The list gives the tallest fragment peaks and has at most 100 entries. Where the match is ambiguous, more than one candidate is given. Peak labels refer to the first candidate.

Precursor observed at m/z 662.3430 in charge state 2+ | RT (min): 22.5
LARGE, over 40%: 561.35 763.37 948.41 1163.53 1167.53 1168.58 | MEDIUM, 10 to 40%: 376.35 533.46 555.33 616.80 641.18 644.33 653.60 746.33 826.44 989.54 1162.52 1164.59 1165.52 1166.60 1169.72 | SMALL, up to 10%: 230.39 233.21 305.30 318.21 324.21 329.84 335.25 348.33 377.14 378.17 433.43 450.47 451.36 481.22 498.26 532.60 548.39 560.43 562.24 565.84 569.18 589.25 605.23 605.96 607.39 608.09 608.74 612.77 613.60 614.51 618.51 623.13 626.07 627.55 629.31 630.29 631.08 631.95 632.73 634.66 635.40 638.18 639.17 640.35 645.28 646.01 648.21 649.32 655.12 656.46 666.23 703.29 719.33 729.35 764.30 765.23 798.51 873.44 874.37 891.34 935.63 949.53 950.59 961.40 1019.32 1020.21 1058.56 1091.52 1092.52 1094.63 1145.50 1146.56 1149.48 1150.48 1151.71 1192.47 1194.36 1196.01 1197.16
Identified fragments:
335.25 → y2 +C[Carbamidomethyl]R
498.26 → y3 +Y
666.23 → y5 +PA
763.37 → y6 +P
891.34 → y7 +Q
948.41 → y8 +G
376.35 → b1 +[TMTpro]-A
433.43 → b2 +G
561.35 → b3 +Q
826.44 → b6 +PPA
989.54 → b7 +Y
1149.48 → b8 +C[Carbamidomethyl]
318.21 → y2-NH3
481.22 → y3-NH3
649.32 → y5-NH3
746.33 → y6-NH3
640.35 → b4-H2O
348.33 → a1
533.46 → a3
653.60 → p-H2O++
562.24 → b3 M+1
764.30 → y6 M+1
949.53 → y8 M+1
1150.48 → b8 M+1
First choice: [TMTpro]-AGQPPAYC[Carbamidomethyl]R (confidence 0.99)
Formula: C51[13C]7H91N15[15N]2O16S
Monoisotopic mass: 1322.6726 Da
Explained intensity: 48%
Source protein: 3'-5' exoribonuclease HELZ2 (HELZ2, Q9BYK8)
Protein positions: 216-224
Order not fixed by the main ion series: P5-A6

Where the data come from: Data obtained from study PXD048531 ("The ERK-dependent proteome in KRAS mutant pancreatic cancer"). The sample was obtained from Homo sapiens. Sample details: material: cultured cells; health: pancreatic ductal adenocarcinoma (KRAS mutant); extract: total peptides (global proteome); multiplexed conditions: SCH772984 1 uM vs vehicle (DMSO), 1 h and 24 h; fraction: 15. The peptides result from digestion with trypsin. Fragmentation: CID; instrument: Orbitrap Fusion Lumos. Fragments were measured at unit resolution, so match them within 0.5 m/z.